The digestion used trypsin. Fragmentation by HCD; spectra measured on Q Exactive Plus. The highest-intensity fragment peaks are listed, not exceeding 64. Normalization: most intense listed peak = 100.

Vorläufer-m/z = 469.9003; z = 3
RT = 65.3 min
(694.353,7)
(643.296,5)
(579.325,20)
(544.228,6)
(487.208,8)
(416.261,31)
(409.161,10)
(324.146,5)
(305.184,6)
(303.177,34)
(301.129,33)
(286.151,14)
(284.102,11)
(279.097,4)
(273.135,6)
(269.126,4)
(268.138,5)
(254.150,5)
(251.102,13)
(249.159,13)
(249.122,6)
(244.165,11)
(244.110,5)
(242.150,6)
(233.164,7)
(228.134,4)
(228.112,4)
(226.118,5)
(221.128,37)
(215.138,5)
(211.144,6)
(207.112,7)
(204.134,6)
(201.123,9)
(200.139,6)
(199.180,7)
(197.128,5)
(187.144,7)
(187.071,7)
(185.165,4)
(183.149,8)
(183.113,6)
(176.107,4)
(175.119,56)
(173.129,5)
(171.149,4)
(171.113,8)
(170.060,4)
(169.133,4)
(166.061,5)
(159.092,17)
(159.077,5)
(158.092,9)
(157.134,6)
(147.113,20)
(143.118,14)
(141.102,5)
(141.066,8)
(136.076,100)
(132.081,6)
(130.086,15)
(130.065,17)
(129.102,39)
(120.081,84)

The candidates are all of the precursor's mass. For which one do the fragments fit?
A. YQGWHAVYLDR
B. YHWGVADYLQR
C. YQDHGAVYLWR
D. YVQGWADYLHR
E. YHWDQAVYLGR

YHWGVADYLQR, listed as B. Matched ions (b and y): 1 for A, 10 for B, 1 for C, 1 for D and 4 for E.

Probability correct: 99%
Fragment matches:
ion	m/z
imm(Y)	136.076
int(VA-CO)	143.118
y1-NH3	158.092
int(AD-CO)	159.077
imm(W)	159.092
int(VA)	171.113
y1	175.119
int(AD)	187.071
int(GVA)	228.134
int(LQ)	242.150
b3²⁺	244.110
int(DY-CO)	251.102
a2	273.135
int(DY)	279.097
y2-NH3	286.151
b2	301.129
y2	303.177
int(HW)	324.146
y3	416.261
b3	487.208
b4	544.228
y4	579.325
b5	643.296
y5	694.353